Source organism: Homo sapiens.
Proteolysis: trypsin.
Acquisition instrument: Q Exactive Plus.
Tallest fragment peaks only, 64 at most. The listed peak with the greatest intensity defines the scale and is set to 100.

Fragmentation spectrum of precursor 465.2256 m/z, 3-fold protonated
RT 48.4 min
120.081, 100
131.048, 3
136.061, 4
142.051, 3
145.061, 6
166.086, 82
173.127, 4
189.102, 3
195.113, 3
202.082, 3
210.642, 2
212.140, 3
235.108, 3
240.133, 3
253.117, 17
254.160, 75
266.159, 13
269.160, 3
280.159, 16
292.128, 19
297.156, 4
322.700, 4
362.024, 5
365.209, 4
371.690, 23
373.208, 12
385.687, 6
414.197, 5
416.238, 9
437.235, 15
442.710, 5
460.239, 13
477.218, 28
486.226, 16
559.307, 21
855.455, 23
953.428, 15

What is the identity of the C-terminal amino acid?
The residue is phenylalanine (F).

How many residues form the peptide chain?
Peptide length = 13 residues.

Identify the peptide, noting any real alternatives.
RPHS(+79.97)VIGGSLGSF
Estimated probability: 99%
Other contenders: -

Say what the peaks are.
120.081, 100 F immonium
131.048, 3 unknown
136.061, 4 unknown
142.051, 3 unknown
145.061, 6 internal GS
166.086, 82 y1
173.127, 4 unknown
189.102, 3 unknown
195.113, 3 unknown
202.082, 3 internal GGS
210.642, 2 unknown
212.140, 3 unknown
235.108, 3 y2-H2O
240.133, 3 unknown
253.117, 17 y2
254.160, 75 b2
266.159, 13 unknown
269.160, 3 unknown
280.159, 16 b5-H3PO4^2
292.128, 19 y3-H2O
297.156, 4 unknown
322.700, 4 unknown
362.024, 5 unknown
365.209, 4 b7-H3PO4^2
371.690, 23 unknown
373.208, 12 b3-H2O
385.687, 6 b6^2
414.197, 5 b7^2
416.238, 9 unknown
437.235, 15 b9-H3PO4^2
442.710, 5 b8^2
460.239, 13 b4-H3PO4
477.218, 28 b9-H2O^2
486.226, 16 b9^2
559.307, 21 b5-H3PO4
855.455, 23 unknown
953.428, 15 b9-H2O